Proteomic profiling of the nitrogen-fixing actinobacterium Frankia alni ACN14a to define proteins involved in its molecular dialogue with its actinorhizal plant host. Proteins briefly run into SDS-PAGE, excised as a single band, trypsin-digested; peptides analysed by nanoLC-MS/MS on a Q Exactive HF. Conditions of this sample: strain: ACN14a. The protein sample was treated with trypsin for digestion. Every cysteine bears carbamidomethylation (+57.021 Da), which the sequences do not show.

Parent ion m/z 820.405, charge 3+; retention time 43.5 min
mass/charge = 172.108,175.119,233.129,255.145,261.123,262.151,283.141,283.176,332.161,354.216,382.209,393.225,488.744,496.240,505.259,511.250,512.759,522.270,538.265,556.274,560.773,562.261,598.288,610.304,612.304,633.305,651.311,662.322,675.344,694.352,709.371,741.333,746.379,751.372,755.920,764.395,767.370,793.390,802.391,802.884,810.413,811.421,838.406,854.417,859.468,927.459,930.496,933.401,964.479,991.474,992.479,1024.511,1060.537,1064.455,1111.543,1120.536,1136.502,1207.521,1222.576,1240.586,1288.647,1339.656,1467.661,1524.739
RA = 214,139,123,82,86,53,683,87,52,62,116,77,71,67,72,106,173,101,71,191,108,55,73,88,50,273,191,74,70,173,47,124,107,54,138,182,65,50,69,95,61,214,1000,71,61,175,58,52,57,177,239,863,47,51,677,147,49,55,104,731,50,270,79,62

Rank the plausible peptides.
SGPGKEPGGAPGQVESPYIEEFAR
Estimated confidence: 90%

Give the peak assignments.
b_10 at 838.406 | y_8 at 1024.511 | y_10 at 1240.586 | internal-PGQ at 283.141 | y_9 at 1111.543 | y_5-H2O at 633.305 | y_11 at 1339.656 | b_12 at 992.479 | b_6 at 556.274 | y_5 at 651.311 | y_6 at 764.395 | y_7 at 927.459 | y_8 2+ at 512.759 | b_13 at 1120.536 | y_1 at 175.119 | internal-PY-CO at 233.129 | internal-PGQV at 382.209 | b_13 2+ at 560.773 | y_6-H2O at 746.379 | internal-PGQVE at 511.250 | y_10-H2O at 1222.576 | y_4 at 522.270 | y_14-NH3 2+ at 802.884 | b_14 2+ at 610.304 | internal-PGK at 283.176 | internal-PY at 261.123 | y_3 at 393.225 | internal-PGQVES at 598.288 | b_6-H2O at 538.265 | y_14-H2O 2+ at 802.391 | b_9 at 767.370 | y_13 at 1524.739 | a_10 at 810.413
Apparently also in the isolation window: FSSEEEAIAIANDSR (2+, m/z 819.88): y_2 at 262.151 | y_5 at 562.261 | y_6 at 675.344 | y_8 at 859.468 | y_9 at 930.496